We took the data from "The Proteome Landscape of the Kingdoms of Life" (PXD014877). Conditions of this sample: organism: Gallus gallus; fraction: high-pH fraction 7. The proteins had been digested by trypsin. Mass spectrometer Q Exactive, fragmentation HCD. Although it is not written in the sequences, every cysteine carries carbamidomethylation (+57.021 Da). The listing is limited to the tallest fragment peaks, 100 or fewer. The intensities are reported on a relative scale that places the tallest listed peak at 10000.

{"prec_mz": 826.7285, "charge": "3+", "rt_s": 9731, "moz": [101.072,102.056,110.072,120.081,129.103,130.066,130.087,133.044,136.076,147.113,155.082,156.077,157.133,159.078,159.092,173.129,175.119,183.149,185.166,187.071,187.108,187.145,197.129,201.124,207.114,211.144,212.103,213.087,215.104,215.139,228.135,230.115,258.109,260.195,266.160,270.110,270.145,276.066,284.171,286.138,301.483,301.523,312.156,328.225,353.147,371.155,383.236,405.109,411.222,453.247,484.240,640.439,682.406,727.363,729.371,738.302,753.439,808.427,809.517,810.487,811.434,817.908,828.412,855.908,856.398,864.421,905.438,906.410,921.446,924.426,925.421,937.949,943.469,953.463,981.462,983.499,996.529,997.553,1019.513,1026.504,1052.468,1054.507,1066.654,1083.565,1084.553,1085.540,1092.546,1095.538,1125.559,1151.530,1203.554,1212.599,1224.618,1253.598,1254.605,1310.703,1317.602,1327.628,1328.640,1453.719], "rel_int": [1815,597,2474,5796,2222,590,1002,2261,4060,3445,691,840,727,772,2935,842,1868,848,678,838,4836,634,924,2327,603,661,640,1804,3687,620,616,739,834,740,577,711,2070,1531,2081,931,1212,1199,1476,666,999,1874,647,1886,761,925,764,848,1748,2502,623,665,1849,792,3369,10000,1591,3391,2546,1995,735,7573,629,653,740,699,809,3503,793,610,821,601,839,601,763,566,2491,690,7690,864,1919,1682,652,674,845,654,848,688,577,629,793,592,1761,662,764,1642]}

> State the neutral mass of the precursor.
2477.164 Da, found by subtracting 1.00728 from the m/z and multiplying the difference by 3.

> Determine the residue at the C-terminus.
That is lysine (K).

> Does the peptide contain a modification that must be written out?
Negative.

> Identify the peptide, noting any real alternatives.
ADADDHLSVQVDESGWAWLVHK
Confidence: 99%

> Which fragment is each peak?
147.113: y1
159.092: imm(W)
1052.468: b10
110.072: imm(H)
129.103: y1-18
284.171: y2
753.439: y6
101.072: imm(Q)
682.406: y5
130.087: y1-17
1083.565: y9
996.529: y8
187.071: b2
258.109: b3
159.078: a2
1328.640: y11 13C
230.115: a3
1212.599: y10
738.302: b7
1327.628: y11
1151.530: b11
906.410: b9-18
383.236: y3
102.056: imm(E)
266.160: y2-18

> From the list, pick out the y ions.
y1, y2, y3, y5, y6, y8, y9, y10 and y11.

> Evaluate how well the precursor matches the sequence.
Compared with the calculated m/z (826.7277), the error amounts to +1.0 ppm.

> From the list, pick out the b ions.
b2, b3, b7, b10 and b11.

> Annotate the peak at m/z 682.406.
m/z 682.406 is labelled y5, which refers to the last 5 residues (WLVHK), charge 1+.